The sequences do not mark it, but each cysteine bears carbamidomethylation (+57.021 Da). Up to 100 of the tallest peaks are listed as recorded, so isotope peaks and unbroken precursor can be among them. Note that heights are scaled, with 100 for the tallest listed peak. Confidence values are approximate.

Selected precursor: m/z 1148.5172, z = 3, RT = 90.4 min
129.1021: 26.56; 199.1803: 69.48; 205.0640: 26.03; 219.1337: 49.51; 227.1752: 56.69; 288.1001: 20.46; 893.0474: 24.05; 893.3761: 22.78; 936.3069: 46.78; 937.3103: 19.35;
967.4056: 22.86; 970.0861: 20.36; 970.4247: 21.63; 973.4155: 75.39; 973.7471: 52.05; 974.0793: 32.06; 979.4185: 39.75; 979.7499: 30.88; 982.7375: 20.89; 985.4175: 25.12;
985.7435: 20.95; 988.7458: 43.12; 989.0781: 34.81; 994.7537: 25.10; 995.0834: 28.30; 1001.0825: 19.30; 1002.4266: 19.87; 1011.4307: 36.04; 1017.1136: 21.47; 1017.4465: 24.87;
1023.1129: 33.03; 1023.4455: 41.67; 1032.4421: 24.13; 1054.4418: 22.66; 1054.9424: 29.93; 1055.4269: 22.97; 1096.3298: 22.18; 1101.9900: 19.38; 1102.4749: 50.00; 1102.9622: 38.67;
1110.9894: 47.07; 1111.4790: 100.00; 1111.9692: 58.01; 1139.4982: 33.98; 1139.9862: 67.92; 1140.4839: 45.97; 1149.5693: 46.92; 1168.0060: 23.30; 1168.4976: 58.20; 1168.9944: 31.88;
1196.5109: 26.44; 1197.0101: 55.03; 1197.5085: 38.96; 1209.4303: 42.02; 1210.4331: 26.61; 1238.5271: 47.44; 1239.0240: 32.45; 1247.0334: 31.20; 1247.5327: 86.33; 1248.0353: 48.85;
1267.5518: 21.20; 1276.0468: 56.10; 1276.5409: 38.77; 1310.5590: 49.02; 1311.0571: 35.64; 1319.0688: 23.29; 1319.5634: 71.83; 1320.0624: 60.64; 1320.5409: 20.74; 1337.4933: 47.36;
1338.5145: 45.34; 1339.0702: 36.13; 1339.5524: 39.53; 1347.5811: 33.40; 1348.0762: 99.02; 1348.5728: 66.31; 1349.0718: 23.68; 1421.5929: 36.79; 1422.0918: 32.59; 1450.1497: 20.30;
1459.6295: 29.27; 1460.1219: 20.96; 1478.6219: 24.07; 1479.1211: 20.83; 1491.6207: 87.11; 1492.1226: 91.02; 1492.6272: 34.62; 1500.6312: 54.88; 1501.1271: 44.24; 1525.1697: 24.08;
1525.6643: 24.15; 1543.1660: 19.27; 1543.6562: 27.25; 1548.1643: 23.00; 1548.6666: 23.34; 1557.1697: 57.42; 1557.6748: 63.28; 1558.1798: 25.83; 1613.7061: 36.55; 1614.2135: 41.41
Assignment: KECENCDCLQGFQLTHSLGGGTGSGM(+15.99)GTLLIS (confidence 99%)
Mods: oxidation on M26; Monoisotopic mass: 3442.5262 Da; Bond coverage: 13 of 31; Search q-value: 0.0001; Source protein: Tubulin beta-3 chain (TUBB3, Q13509); Residues: 122-153; Protein's organism: Homo sapiens; Precursor neutral mass: 3442.530 Da
Fragment annotation:
m/z 219.1337: y2
m/z 936.3069: b7
m/z 1096.3298: b8
m/z 1209.4303: b9
m/z 1337.4933: b10
m/z 1054.4418: b17++
m/z 1110.9894: b18++
m/z 1139.4982: b19++
m/z 1168.0060: b20++
m/z 1196.5109: b21++
m/z 1247.0334: b22++
m/z 1319.0688: b24++
m/z 1347.5811: b25++
m/z 1101.9900: b18-H2O++
m/z 1102.4749: b18-NH3++
m/z 1238.5271: b22-NH3++
m/z 1310.5590: b24-NH3++
m/z 1339.0702: b25-NH3++
m/z 1491.6207: b28-NH3++
m/z 1548.1643: b29-NH3++
m/z 937.3103: b7 13C
m/z 1054.9424: b17++ 13C
m/z 1168.4976: b20++ 13C
m/z 1168.9944: b20++ 13C2
m/z 1197.0101: b21++ 13C
m/z 1197.5085: b21++ 13C2
m/z 1210.4331: b9 13C
m/z 1239.0240: b22-NH3++ 13C
m/z 1247.5327: b22++ 13C
m/z 1248.0353: b22++ 13C2
m/z 1311.0571: b24-NH3++ 13C
m/z 1348.0762: b25++ 13C
m/z 1348.5728: b25++ 13C2
m/z 1349.0718: b25++ 13C3
m/z 1492.1226: b28-NH3++ 13C
m/z 1492.6272: b28-NH3++ 13C2
m/z 1548.6666: b29-NH3++ 13C

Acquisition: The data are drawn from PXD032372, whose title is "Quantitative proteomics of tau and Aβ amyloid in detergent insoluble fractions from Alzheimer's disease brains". The origin of the sample is Homo sapiens. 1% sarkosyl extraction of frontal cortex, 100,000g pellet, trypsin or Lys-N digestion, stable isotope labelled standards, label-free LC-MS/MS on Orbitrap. Conditions of this sample: material: frontal cortex; clinical group: Alzheimer's disease. For digestion, Lys-N was used. The peptide ions were fragmented by HCD; the mass spectrometer was Orbitrap Eclipse.